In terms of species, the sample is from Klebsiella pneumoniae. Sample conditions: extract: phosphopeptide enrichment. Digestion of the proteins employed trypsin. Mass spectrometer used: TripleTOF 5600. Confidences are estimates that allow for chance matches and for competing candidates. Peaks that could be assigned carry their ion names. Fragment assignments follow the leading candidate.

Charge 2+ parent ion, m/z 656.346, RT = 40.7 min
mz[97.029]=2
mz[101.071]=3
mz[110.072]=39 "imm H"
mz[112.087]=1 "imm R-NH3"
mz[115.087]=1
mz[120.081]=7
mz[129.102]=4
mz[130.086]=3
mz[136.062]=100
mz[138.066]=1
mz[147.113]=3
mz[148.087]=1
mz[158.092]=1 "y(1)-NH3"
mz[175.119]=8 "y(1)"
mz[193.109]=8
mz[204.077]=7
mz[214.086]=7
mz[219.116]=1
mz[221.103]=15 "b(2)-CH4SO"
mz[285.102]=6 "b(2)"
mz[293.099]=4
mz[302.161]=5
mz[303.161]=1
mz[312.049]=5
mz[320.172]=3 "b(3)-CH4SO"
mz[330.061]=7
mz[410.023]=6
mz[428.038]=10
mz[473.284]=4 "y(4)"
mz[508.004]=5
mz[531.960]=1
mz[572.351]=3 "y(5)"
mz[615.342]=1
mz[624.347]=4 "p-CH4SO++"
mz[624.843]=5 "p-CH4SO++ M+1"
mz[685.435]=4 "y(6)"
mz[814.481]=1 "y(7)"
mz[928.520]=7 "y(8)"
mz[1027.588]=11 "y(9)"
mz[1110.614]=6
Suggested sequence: HM(+15.99)VNELVANLR (prob. 99%)
Mods: oxidation on M2 | Backbone bonds with an ion: 7 of 10 | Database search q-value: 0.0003 | Stretches of unproven order: H1-M2, A8-L10